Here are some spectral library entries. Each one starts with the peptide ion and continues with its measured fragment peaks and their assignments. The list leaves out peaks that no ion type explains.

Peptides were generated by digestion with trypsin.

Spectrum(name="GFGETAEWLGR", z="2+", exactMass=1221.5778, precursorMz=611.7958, masses=[102.055, 120.081, 175.118, 177.102, 205.097, 232.141, 262.119, 531.304, 660.346, 731.384, 832.433, 961.479, 1000.479, 1018.495], heights=[27, 73, 18, 81, 27, 18, 18, 41, 44, 57, 96, 15, 17, 100], assignment=["Imm-E", "Imm-F", "y(1)", "a(2)", "b(2)", "y(2)", "b(3)", "y(4)", "y(5)", "y(6)", "y(7)", "y(8)", "y(9)-H2O", "y(9)"])
Match confidence: 99%

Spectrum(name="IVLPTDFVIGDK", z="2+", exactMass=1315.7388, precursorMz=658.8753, masses=[120.078, 147.112, 171.113, 213.158, 262.139, 314.135, 319.162, 326.244, 362.170, 397.208, 432.244, 461.202, 531.314, 560.270, 673.354, 678.379, 793.407, 894.455, 973.493, 991.509, 1104.593], heights=[31, 15, 6, 90, 4, 10, 12, 4, 3, 5, 23, 17, 10, 25, 21, 12, 19, 29, 7, 100, 27], assignment=["Imm-F", "y(1)", "int(IG)", "b(2)", "y(2)", "int(PTD)", "y(3)", "b(3)", "int(DFV)", "y(7)++", "y(4)", "int(PTDF)", "y(5)", "int(PTDFV)", "int(PTDFVI)", "y(6)", "y(7)", "y(8)", "y(9)-H2O", "y(9)", "y(10)"])
Match confidence: 99%